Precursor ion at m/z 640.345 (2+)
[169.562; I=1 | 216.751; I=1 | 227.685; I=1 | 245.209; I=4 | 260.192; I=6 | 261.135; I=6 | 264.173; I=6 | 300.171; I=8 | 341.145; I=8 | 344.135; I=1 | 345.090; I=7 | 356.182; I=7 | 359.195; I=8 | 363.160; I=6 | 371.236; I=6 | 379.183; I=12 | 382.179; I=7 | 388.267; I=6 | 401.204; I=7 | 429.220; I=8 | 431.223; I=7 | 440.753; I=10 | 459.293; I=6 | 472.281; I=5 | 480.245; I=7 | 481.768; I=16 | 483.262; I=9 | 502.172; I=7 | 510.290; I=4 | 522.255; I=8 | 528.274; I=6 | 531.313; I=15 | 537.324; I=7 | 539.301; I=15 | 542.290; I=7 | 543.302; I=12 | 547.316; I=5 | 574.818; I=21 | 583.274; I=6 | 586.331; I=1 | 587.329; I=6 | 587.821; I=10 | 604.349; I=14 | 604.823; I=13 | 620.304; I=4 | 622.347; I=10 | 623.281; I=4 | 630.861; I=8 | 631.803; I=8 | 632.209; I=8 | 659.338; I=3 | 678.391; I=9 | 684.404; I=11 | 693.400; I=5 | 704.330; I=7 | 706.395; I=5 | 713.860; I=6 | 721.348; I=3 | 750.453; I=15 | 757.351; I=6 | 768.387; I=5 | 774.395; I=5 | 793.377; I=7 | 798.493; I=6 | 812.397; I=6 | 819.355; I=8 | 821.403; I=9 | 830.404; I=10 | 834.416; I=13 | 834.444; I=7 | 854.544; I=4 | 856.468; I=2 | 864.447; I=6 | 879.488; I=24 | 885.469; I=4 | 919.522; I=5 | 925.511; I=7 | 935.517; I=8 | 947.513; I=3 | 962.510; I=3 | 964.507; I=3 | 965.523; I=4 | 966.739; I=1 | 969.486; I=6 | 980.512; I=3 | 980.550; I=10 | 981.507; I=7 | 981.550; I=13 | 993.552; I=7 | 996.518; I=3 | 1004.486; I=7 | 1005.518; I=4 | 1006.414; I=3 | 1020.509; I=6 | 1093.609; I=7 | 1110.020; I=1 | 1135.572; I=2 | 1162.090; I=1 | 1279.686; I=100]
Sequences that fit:
- ADLTEKYAQIK | confident
PTMs: none
Chemical formula: C57H94N14O19
Matched intensity: 31%
Cleavages seen: 8 of 10
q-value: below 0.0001
Protein: 5-methyltetrahydropteroyltriglutamate--homocysteine methyltransferase (metE, P25665)
Protein positions: 299-309
Taxon: Escherichia coli
Order not fixed by the main ion series: A8-Q9, I10-K11
Peak assignments:
m/z 260.192: y2
m/z 371.236: y3-NH3
m/z 401.204: b4
m/z 459.293: y4
m/z 481.768: y8-H2O++
m/z 547.316: y9++
m/z 604.823: y10++
m/z 622.347: y5
m/z 750.453: y6
m/z 821.403: b7
m/z 879.488: y7
m/z 980.550: y8
m/z 1020.509: b9
m/z 1093.609: y9
m/z 1279.686: prec

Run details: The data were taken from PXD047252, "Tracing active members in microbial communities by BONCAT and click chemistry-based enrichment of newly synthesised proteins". Species listed for the study: Saccharomyces cerevisiae and Escherichia coli str. K-12 substr. W3110. Sample conditions: extract: newly synthesised protein eluate (amino acid-blocked streptavidin beads). The protein sample was treated with trypsin for digestion. Spectra were acquired on Bruker Daltonics timsTOF series.